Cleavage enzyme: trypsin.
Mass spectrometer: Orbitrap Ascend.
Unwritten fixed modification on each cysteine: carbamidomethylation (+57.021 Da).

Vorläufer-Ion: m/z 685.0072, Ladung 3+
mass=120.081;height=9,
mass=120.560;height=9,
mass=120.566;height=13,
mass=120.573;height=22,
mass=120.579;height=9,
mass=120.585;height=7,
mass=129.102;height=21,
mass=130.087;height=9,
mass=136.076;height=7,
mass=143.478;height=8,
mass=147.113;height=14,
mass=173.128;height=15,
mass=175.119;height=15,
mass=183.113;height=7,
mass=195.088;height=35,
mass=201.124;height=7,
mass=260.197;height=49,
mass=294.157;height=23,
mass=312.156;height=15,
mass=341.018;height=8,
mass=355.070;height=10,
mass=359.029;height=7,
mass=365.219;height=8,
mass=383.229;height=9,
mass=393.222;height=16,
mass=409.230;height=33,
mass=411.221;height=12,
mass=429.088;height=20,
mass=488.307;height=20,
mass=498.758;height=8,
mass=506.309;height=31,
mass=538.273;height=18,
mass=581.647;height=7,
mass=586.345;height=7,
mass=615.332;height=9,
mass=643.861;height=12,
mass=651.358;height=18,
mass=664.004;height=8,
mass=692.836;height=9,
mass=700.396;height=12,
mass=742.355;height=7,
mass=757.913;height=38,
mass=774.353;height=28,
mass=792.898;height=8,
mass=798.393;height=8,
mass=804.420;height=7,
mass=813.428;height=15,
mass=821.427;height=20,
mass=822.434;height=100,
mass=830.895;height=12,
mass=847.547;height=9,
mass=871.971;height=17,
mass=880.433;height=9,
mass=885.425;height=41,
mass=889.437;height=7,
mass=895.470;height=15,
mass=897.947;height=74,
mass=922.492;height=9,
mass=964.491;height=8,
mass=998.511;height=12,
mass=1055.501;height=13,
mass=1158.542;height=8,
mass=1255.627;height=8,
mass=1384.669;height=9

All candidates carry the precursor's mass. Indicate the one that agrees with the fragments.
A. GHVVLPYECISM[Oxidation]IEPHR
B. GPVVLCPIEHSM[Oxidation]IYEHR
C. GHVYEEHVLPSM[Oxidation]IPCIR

Result: A, GHVVLPYECISM[Oxidation]IEPHR. Matches (b and y ions) = 17 for A, 2 for B and 5 for C.

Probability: 99%
Ion assignments:
175.12  y1 +R
409.23  y3 +PH
538.27  y4 +E
651.36  y5 +I
798.39  y6 +M[Oxidation]
885.43  y7 +S
998.51  y8 +I
1158.54  y9 +C
774.35  y12++ +PYE
830.90  y13++ +L
880.43  y14++ +V
195.09  b2 +GH
294.16  b3 +V
393.22  b4 +V
506.31  b5 +L
895.47  b8 +PYE
1055.50  b9 +C
821.43  y7-CH4SO
742.36  y12-CH4SO++
136.08  immonium Y